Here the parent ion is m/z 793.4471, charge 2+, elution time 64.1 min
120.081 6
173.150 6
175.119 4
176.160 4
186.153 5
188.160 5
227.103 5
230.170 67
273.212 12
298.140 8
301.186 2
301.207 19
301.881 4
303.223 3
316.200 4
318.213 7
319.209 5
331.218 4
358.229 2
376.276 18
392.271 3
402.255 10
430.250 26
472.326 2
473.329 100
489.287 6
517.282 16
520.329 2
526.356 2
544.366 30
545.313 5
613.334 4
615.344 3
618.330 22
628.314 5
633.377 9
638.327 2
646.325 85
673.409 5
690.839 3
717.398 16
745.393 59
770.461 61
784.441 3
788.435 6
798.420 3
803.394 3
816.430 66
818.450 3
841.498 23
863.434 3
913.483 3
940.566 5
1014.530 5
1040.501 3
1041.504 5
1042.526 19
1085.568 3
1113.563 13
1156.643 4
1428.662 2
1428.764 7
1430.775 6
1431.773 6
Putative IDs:
  [+229.1629]-AESEVAPEAPK[+229.1629] [99%]
Error: +2.0 ppm | Matched intensity: 84% | Bond coverage: 10 of 10 | Source protein: Myosin-binding protein C, cardiac-type (Mybpc3, A9JR55) | Residues: 103-113 | Protein's organism: Mus musculus | Residues the ladder does not order: none
Explained peaks:
  227.10 internal PE
  230.17 intact tag
  273.21 a1
  298.14 internal APE
  301.21 b1
  376.28 y1
  402.26 a2
  430.25 b2
  473.33 y2
  489.29 a3
  517.28 b3
  526.36 y3-H2O
  544.37 y3
  618.33 a4
  628.31 b4-H2O
  646.33 b4
  673.41 y4
  717.40 a5
  745.39 b5
  770.46 y5
  784.44 precursor-H2O++
  788.44 a6
  798.42 b6-H2O
  816.43 b6
  841.50 y6
  913.48 b7
  940.57 y7
  1014.53 a8
  1042.53 b8
  1085.57 a9
  1113.56 b9
  1156.64 y9
Further peaks fit a co-eluting peptide: [+229.1629]-TVDTTAEQTSFR (2+), giving y1 175.12, b3 545.31, y5 638.33, b6 818.45, y9 1040.50

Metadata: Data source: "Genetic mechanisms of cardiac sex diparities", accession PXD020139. Sample organism: Mus musculus. Conditions of this sample: material: heart; mixed conditions: sexes and strains or genotypes in one TMT set; fraction: 3. For digestion, trypsin was used. The spectra come from Q Exactive HF, and fragmentation was by HCD.